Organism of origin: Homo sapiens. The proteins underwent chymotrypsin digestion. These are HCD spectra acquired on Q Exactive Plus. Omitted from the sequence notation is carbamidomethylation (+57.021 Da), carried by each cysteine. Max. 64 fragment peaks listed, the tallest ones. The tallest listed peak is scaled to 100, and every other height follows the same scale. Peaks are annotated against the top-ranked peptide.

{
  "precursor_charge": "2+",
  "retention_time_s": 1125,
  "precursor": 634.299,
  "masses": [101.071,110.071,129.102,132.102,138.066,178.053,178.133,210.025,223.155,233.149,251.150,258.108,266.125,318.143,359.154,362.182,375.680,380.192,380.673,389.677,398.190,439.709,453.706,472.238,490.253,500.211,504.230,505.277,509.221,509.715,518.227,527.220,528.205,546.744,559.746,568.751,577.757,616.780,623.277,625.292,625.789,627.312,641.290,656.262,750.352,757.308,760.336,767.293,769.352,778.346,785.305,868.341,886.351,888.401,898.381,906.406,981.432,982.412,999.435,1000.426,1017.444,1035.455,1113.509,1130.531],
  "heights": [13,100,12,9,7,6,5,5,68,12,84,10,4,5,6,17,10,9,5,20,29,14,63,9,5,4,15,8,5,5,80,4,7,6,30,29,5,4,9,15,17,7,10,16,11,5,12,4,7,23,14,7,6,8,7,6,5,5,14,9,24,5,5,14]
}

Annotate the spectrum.
101.071 immonium Q | 110.071 immonium H | 132.102 y1 | 223.155 a2 | 233.149 y2 | 251.150 b2 | 258.108 int QE | 266.125 int HQ | 359.154 int QET | 362.182 b3-H2O | 380.192 b3 | 380.673 b7-H2O++ | 389.677 b7++ | 453.706 b8++ | 472.238 y4-H2O | 490.253 y4 | 509.715 b9-NH3++ | 518.227 b9++ | 559.746 b10-H2O++ | 568.751 b10++ | 623.277 b6-H2O | 625.292 parent-H2O++ | 625.789 parent-NH3++ | 627.312 y5 | 641.290 b6 | 750.352 a7 | 760.336 b7-H2O | 778.346 b7 | 888.401 y8 | 906.406 b8 | 999.435 y9-H2O | 1000.426 y9-NH3 | 1017.444 y9 | 1035.455 b9 | 1113.509 y10-NH3 | 1130.531 y10

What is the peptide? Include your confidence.
HLESSSHQETL
Confidence: firm, 99%

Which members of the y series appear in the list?
y1, y2, y4, y5, y8, y9 and y10.

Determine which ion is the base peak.
Ion immonium H is the peak at m/z 110.071: the immonium ion of histidine.